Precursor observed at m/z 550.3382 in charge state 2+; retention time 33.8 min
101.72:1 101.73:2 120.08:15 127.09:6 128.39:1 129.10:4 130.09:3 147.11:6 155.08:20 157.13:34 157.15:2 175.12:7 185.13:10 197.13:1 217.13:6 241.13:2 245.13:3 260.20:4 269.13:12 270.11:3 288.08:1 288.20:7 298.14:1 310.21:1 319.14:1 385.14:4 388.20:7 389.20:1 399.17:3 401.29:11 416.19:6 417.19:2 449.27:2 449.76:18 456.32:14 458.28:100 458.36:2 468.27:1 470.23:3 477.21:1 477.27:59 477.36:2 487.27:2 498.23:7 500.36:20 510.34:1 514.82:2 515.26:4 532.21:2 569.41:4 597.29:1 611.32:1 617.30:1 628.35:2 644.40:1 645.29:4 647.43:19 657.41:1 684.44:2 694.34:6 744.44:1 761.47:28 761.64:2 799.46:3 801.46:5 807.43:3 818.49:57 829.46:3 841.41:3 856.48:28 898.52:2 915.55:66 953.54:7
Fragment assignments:
175.12	y1+ +R
288.20	y2+ +L
401.29	y3+ +I
500.36	y4+ +V
647.43	y5+ +F
761.47	y6+ +N
818.49	y7+ +G
915.55	y8+ +P
458.28	y8++
514.82	y9++ +L
185.13	b2+ +AL
744.44	y6-NH3+
801.46	y7-NH3+
898.52	y8-NH3+
449.76	y8-NH3++
157.13	a2+
127.09	int(PG-CO)
155.08	int(PG)
269.13	int(PGN)
319.14	int(GNF)
416.19	int(PGNF)
515.26	int(PGNFV)
628.35	int(PGNFVI)
120.08	immonium F
Call: ALPGNFVILR
Chance of being right: 0.99
Monoisotopic mass: 1098.6550 Da
Explained intensity: 66%
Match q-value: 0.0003
From protein: Sulfide/dihydroorotate dehydrogenase-like FAD/NAD-binding protein (C3Y92_04745, A0A4P6HHU1)
Precursor neutral mass: 1098.662 Da
Order not fixed by the main ion series: none

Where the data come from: The sample: material: cells; genotype: wild type; treatment: electron donor: methanol; dose: 20 mM; medium: sulfate basal medium with cobalt and vitamin B12; time: mid-exponential phase. Protease for the digest: trypsin. The instrument was Orbitrap Exploris 480, and the fragmentation method was HCD.